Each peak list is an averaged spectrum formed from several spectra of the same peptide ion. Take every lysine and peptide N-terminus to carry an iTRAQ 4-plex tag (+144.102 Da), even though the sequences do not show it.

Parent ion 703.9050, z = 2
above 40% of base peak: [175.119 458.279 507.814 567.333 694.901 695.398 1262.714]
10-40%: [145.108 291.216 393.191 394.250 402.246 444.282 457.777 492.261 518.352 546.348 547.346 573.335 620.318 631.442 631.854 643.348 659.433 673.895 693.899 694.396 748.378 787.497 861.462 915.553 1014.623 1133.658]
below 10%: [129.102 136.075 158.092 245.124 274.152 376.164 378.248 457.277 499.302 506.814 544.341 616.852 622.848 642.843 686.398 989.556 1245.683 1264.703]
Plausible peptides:
1) EKLQQVMSR (99%)
Formula: C54[13C]6H107N17[15N]2O17S
Explained intensity: 70%
Backbone bonds with an ion: 8 of 8
Order not fixed by the main ion series: none
Ion assignments: whole tag 145.108 | y(1)-NH3 158.092 | y(1) 175.119 | y(2)-NH3 245.124 | b(1) 274.152 | y(3)-NH3 376.164 | y(3) 393.191 | b(4)^2 394.250 | b(5)^2 458.279 | y(4) 492.261 | b(6)-NH3^2 499.302 | b(6)^2 507.814 | a(2) 518.352 | b(2) 546.348 | y(8)^2 567.333 | b(7)^2 573.335 | b(8)^2 616.852 | y(5) 620.318 | a(3) 631.442 | b(3) 659.433 | parent-H2O^2 694.901 | parent-NH3^2 695.398 | y(6) 748.378 | b(4) 787.497 | y(7) 861.462 | b(5) 915.553 | b(6) 1014.623 | y(8) 1133.658

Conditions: The sample material stems from Plasmodium falciparum. Method used for fragmentation: HCD.